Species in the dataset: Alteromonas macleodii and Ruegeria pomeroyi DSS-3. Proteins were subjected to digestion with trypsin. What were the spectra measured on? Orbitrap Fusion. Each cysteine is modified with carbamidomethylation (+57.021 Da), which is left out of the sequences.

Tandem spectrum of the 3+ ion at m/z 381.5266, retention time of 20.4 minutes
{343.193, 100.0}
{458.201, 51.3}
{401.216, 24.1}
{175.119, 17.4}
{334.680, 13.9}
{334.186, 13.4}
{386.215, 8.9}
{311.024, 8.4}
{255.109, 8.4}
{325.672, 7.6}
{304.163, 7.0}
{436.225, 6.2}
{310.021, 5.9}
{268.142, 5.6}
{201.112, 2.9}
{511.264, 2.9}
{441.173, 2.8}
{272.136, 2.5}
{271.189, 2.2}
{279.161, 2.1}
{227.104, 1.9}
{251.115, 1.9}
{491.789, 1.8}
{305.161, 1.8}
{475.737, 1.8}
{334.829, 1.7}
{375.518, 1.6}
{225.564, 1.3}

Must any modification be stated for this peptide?
No reportable modification.

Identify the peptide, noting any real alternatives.
DRADQRPER (0.99)

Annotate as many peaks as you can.
175.119: y1 | 201.112: y3++ | 227.104: int(PE) | 255.109: b2-NH3 | 272.136: b2 | 279.161: y4++ | 304.163: y2 | 334.186: y5-H2O++ | 334.680: y5-NH3++ | 343.193: y5++ | 401.216: y3 | 436.225: y7++ | 441.173: b4-NH3 | 458.201: b4 | 511.264: int(QRPE)